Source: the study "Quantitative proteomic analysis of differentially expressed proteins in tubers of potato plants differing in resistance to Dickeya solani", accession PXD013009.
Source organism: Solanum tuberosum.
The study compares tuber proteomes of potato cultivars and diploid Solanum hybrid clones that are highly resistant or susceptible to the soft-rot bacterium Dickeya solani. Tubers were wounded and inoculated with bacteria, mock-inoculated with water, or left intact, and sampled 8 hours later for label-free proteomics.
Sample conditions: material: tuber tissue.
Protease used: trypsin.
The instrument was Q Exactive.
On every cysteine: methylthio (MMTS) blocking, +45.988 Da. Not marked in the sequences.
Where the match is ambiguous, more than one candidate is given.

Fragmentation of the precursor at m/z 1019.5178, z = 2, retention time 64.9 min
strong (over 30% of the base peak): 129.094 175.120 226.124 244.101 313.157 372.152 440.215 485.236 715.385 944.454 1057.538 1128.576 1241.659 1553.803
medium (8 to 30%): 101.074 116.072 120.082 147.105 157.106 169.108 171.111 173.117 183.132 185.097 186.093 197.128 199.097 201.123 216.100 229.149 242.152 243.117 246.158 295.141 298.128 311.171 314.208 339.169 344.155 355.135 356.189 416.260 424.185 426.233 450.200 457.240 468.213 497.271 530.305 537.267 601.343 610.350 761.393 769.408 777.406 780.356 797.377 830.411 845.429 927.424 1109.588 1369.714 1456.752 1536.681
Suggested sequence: IGANEPSQLAINDNANGLAR
Probability: 0.99
Next best: none
Modified residues: none | Elemental formula: C84H140N28O31 | Error: -1.4 ppm | Bond coverage: 17 of 19 | Precursor neutral mass: 2037.021 Da
What each peak is: b2 = 171.111, y1 = 175.120, b3 = 242.152, y2 = 246.158, b4-NH3 = 339.169, b4 = 356.189, int. GANE = 372.152, y4 = 416.260, int. PSQL = 426.233, a5 = 457.240, b5-NH3 = 468.213, b5 = 485.236, int. PSQLA = 497.271, y5 = 530.305, y6 = 601.343, y7 = 715.385, y15^2 = 777.406, b8-NH3 = 780.356, b8 = 797.377, y8 = 830.411, y9-NH3 = 927.424, y9 = 944.454, y10 = 1057.538, y11 = 1128.576, y12 = 1241.659, y13 = 1369.714, y14 = 1456.752, y15 = 1553.803